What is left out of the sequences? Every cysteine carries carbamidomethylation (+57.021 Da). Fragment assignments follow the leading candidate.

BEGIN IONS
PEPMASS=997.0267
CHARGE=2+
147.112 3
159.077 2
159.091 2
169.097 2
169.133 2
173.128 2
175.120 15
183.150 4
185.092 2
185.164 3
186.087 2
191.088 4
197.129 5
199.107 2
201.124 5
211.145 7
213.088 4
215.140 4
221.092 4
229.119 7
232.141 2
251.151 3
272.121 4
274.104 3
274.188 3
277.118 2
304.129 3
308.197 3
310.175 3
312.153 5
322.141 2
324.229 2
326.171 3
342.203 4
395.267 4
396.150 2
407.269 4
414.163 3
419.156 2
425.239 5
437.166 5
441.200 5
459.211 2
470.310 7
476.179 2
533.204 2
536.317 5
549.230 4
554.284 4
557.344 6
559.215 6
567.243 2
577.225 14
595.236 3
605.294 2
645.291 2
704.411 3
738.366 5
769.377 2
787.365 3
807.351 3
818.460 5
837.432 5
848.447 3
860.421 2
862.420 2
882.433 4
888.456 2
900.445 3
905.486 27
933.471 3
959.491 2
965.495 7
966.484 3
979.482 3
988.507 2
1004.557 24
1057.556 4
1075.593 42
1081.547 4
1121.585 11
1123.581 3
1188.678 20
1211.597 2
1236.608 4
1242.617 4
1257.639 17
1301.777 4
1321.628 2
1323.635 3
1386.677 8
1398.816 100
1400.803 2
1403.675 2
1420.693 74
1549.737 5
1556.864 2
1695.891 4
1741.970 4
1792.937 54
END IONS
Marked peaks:
int. GT: 159.077
int. PV-CO: 169.133
y1: 175.120
int. PL-CO: 183.150
int. SP: 185.092
int. PV: 197.129
int. TP: 199.107
int. PL: 211.145
b2: 221.092
int. GTD: 274.104
y2: 274.188
b3-H2O: 304.129
b3: 322.141
int. PLL: 324.229
int. PLLA: 395.267
b4-H2O: 419.156
b4: 437.166
y4: 470.310
b5-H2O: 476.179
y5: 557.344
a6: 567.243
b6-H2O: 577.225
b6: 595.236
y6: 704.411
b8-H2O: 787.365
y7: 818.460
y8-NH3: 888.456
b9-H2O: 900.445
y8: 905.486
precursor-NH3++: 988.507
y9: 1004.557
y10: 1075.593
y11: 1188.678
y13: 1398.816
Peptide call: YGTDGTPLLAVSNFSPVVR
How sure: confident
Modifications: none
Share of listed intensity explained: 48%
Protein match: 1,4-alpha-glucan branching enzyme GlgB (glgB, A0ABY3YZ73)
Location: 752-770
Precursor neutral mass: 1992.039 Da

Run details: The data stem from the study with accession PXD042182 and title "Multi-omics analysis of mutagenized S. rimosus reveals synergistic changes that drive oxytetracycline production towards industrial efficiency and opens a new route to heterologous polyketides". Sample: Streptomyces rimosus subsp. rimosus. Conditions of this sample: material: cells. Digestion: trypsin. The measurements were made on Q Exactive HF. Note that fragments of known charge are reported as if singly charged.